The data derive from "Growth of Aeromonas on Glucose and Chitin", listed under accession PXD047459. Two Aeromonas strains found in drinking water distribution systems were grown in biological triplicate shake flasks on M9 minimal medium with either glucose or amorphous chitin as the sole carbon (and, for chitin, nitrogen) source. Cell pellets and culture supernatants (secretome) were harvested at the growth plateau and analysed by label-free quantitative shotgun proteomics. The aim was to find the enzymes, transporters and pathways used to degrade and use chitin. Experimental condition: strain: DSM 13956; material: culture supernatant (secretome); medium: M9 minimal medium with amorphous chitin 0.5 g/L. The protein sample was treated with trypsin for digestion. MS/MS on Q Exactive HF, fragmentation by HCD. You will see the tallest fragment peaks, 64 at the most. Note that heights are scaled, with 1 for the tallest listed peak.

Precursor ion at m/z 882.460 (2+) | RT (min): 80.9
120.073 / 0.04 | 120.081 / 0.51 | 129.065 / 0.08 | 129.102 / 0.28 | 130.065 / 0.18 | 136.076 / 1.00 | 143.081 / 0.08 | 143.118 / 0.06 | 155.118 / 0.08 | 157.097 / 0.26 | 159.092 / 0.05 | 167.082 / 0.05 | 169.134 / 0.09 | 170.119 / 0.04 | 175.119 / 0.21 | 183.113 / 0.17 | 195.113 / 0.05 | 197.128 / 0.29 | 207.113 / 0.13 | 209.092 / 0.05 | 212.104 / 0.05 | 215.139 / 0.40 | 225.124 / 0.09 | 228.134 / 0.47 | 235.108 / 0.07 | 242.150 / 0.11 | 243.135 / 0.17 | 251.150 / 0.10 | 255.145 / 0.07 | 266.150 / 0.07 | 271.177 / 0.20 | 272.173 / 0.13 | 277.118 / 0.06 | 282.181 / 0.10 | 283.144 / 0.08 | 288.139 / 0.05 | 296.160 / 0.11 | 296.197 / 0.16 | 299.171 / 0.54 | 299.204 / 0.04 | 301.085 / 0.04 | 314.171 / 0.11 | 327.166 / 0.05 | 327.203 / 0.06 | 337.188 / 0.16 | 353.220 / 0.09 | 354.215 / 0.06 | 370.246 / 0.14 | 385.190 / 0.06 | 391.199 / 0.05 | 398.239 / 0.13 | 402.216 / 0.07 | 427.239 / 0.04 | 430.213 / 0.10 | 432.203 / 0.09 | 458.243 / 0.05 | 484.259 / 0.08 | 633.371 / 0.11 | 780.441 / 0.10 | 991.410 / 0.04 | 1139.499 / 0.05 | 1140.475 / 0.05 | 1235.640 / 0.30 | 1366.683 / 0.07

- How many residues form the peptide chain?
  17 residues in total.

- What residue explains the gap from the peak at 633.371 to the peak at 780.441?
  Subtraction gives 147.070, which matches the residue mass of phenylalanine (F) (147.068).

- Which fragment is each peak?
  y1 = 175.119 | y5 = 633.371 | y6 = 780.441 | y11 = 1235.640 | y12 = 1366.683 | b2 = 157.097 | b3 = 228.134 | b4 = 299.171 | b5 = 398.239 | a2 = 129.102 | a4 = 271.177 | a5 = 370.246 | int AA = 143.081 | int VAA = 242.150 | int EF = 277.118 | int PSAA = 327.166 | imm(F) = 120.081 | imm(Y) = 136.076

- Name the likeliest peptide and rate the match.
    GVAAVMPSAAEFPYVVR | confident, 99%

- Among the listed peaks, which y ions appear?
  y1, y5, y6, y11 and y12.

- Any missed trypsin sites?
  None were missed.

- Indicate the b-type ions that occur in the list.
  b2, b3, b4 and b5.

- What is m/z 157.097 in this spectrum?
  At m/z 157.097: b2, corresponding to the first 2 residues (GV), charge 1+.